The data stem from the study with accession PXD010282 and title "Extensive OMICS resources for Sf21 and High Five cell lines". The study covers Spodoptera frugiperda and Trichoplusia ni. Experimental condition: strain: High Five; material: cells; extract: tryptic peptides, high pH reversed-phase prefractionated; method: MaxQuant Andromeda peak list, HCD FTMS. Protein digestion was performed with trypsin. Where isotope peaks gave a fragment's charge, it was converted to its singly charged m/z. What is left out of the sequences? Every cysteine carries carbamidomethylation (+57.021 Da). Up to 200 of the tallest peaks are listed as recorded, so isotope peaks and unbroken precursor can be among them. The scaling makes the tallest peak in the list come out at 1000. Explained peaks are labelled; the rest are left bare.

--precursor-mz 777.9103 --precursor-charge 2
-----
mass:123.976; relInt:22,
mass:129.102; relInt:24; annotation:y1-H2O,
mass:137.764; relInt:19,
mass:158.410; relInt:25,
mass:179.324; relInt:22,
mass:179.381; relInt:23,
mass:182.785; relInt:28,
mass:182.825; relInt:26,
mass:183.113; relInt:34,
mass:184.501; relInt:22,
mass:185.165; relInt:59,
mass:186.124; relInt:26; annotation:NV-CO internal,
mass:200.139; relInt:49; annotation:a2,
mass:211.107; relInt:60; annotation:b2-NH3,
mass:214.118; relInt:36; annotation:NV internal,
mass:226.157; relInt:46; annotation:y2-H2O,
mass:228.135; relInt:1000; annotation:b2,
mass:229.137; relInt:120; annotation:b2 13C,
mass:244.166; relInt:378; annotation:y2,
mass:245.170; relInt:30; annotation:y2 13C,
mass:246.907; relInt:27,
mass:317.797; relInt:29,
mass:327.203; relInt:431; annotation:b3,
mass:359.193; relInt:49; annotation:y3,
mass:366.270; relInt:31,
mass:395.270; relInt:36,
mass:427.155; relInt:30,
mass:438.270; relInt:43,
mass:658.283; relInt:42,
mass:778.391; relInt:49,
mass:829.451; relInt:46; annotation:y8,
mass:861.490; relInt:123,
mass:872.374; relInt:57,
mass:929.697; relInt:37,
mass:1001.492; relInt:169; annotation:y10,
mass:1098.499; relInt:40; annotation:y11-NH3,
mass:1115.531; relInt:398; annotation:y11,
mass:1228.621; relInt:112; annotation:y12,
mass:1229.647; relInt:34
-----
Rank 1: LNVINGDSANVVDPK - almost certain
Mods: none
Chemical formula: C66H111N19O24
Mass error: +0.7 ppm
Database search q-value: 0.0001
Protein match: Uncharacterized protein LOC113494126 isoform X1 (LOC113494126, A0A7E5VIJ3)
Location: 2226-2240
Precursor neutral mass: 1553.806 Da
Residues the ladder does not order: L1-N2, G6-D7, S8-V12, P14-K15